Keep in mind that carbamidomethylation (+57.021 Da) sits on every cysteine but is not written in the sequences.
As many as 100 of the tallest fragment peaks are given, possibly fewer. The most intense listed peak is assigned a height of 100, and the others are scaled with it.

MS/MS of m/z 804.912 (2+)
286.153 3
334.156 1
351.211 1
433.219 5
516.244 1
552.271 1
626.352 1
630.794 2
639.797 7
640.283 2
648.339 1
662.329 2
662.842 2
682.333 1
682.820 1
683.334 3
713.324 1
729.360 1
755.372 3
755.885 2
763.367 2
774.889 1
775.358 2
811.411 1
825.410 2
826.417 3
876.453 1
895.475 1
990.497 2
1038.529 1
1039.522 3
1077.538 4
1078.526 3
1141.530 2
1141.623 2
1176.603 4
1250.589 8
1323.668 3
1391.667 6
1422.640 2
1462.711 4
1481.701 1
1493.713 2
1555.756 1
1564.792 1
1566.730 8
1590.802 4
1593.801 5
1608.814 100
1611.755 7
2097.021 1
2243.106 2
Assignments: {"626.352": "y6", "763.367": "y7 +D[+21.9819]", "876.453": "y8 +I", "990.497": "y9 +N", "1077.538": "y10 +S", "1176.603": "y11 +V", "1323.668": "y12 +F", "662.329": "y12 2+", "755.372": "y13 2+ +W", "286.153": "b2 +VW", "433.219": "b3 +F", "1141.530": "b10", "639.797": "b11 2+ +H", "1391.667": "b12 +I", "1462.711": "b13 +A", "630.794": "b11-H2O 2+", "1608.814": "parent"}
Top candidate: VWFVSNIDGTHIAK, carrying a sodium ion in place of a proton (+21.982 Da) at an undetermined site
Probability: 0.90
Close rivals: none found

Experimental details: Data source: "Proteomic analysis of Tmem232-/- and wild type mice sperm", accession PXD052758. Taxon: Mus musculus. Sample details: material: sperm from caudal epididymis; time: 8 weeks old; multiplexed genotypes: Tmem232 knockout and wild type. Digestion enzyme: trypsin. The instrument in this experiment was timsTOF Pro. Multiply charged fragments may be listed at their singly charged m/z, since the data were charge-deconvoluted.